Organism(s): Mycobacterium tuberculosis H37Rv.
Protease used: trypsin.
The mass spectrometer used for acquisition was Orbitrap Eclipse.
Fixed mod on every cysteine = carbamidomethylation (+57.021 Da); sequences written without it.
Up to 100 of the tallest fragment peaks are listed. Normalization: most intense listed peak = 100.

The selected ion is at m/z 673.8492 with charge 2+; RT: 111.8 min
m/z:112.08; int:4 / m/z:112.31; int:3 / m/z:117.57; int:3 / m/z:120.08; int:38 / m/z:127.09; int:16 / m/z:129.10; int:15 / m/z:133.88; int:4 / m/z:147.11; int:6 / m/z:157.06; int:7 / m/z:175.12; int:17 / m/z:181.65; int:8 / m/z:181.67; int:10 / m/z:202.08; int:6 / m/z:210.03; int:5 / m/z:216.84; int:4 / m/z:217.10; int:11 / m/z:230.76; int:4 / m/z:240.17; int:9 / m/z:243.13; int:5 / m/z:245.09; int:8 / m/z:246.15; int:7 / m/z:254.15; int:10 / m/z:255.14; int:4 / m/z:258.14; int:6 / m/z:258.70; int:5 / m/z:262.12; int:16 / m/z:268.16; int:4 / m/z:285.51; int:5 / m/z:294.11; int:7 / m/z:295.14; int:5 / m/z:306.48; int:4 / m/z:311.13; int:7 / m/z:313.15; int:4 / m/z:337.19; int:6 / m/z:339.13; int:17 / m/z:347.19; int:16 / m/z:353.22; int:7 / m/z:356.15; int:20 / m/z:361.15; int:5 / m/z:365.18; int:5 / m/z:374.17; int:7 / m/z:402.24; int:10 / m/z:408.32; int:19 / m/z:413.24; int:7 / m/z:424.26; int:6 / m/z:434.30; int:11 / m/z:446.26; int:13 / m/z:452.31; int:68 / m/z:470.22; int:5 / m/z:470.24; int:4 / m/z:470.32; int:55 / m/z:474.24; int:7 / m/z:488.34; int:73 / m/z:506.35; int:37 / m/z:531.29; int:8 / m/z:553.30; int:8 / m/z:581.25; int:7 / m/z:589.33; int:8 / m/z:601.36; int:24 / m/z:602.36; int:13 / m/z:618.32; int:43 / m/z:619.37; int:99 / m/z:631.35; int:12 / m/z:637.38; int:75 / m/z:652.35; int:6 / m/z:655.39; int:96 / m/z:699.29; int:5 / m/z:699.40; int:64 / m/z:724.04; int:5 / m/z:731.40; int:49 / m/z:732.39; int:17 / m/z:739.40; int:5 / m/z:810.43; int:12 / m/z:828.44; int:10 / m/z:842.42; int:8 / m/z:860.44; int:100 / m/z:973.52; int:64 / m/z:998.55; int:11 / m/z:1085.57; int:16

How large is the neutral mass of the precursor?
That works out to 1345.684 Da: (m/z − 1.00728) × 2.

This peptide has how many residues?
Length: 13 residues.

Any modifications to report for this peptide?
None.

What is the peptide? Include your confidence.
FNSGLEPGVVAEK, probability 99%

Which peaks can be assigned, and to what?
ion	m/z
F immonium	120.08
y1-H2O	129.10
y1	147.11
b2-NH3	245.09
y2-H2O	258.14
b2	262.12
y3	347.19
y4	446.26
y7	699.40
y8-H2O	810.43
y8	828.44
y10	998.55
y11	1085.57

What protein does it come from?
Chaperonin GroEL 2 (groEL2, P9WPE7), residues 453 to 465.